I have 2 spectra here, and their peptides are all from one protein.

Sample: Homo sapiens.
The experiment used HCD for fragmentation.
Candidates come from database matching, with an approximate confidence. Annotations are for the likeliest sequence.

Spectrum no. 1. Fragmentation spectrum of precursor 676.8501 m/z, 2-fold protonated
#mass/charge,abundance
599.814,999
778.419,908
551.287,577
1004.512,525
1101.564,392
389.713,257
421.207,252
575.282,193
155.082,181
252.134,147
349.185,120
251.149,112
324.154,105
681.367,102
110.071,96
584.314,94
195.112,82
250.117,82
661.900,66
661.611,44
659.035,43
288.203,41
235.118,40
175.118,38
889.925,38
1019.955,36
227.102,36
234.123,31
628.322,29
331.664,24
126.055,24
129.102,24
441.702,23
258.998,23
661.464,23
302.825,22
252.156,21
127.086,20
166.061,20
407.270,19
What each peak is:
127.086 a2
155.082 b2
175.118 y1
195.112 internal-PP
227.102 internal-PE
234.123 b3-H2O
252.134 b3
324.154 internal-PPE
349.185 b4
389.713 y7++
421.207 internal-PPPE
551.287 y10++
575.282 b6
584.314 y5
599.814 y11++
628.322 y12++
681.367 y6
778.419 y7
1004.512 y9
1101.564 y10
Best match: PGPPPEPPPPSQR
Probability: 0.99
Next best: none found

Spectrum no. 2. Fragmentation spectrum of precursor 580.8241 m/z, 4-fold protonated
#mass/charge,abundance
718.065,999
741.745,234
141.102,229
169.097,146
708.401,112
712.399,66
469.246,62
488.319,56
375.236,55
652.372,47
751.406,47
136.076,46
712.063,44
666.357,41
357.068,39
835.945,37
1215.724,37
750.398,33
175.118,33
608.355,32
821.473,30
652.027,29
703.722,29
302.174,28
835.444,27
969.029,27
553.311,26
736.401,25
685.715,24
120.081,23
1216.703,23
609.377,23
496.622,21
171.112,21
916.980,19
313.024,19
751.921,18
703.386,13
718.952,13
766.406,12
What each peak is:
136.076 Y immonium
141.102 a2
169.097 b2
171.112 internal-LG
175.118 y1
375.236 y3
488.319 y4
608.355 y11++
652.027 y17+++
685.715 y18+++
708.401 y6
718.065 y19+++
741.745 y20+++
750.398 b14++
821.473 y7
835.444 b16++
835.945 b16++ 13C
916.980 b17++
969.029 y17-NH3++
1215.724 y11
Best match: PAPTPAERREPPSLLGYLSLR
Probability: 0.99
Next best: none found

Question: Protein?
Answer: Zinc finger protein 219 (ZNF219, Q9P2Y4).

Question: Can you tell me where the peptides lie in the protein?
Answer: PAPTPAERREPPSLLGYLSLR (365-385), PGPPPEPPPPSQR (558-570).

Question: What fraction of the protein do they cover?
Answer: The peptides include 34 of the 722 residues of the protein (5%).